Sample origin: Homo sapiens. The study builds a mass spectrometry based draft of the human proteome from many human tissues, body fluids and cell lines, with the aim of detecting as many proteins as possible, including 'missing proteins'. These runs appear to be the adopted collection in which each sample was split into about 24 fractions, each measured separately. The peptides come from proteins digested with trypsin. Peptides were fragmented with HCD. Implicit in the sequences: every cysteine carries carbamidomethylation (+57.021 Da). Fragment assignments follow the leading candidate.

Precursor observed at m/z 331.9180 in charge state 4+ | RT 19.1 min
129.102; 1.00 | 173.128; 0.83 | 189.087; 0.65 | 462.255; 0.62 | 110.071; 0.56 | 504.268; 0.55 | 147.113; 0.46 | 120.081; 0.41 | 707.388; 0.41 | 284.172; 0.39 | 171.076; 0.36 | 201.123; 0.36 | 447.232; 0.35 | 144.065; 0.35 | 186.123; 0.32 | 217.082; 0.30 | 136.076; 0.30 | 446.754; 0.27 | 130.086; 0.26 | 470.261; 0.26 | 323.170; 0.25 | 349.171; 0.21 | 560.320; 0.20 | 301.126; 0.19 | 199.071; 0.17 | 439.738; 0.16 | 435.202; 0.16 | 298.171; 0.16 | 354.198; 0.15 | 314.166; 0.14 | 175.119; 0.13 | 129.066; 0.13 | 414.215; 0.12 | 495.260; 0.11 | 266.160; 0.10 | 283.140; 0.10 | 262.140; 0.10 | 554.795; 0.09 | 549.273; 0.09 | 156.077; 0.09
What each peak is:
- 147.11: y1+
- 284.17: y2+
- 447.23: y3+
- 560.32: y4+
- 707.39: y5+
- 354.20: y5++
- 446.75: y7++
- 298.17: y7+++
- 504.27: y8++
- 554.80: y9++
- 217.08: b2+
- 129.10: y1-H2O+
- 130.09: y1-NH3+
- 266.16: y2-H2O+
- 495.26: y8-H2O++
- 199.07: b2-H2O+
- 301.13: b6-NH3++
- 189.09: a2+
- 186.12: GK internal
- 414.22: LYH internal
- 110.07: imm H
- 120.08: imm F
- 136.08: imm Y
Candidate peptides:
1. TDTDGKFLYHK (confidence 99%)
Mods: none
Molecular formula: C60H89N15O19
Monoisotopic mass: 1323.6459 Da
Share of listed intensity explained: 63%
Bonds covered: 8 of 10
Protein: Protein AMBP (AMBP, P02760)
Protein positions: 101-111
Species: Homo sapiens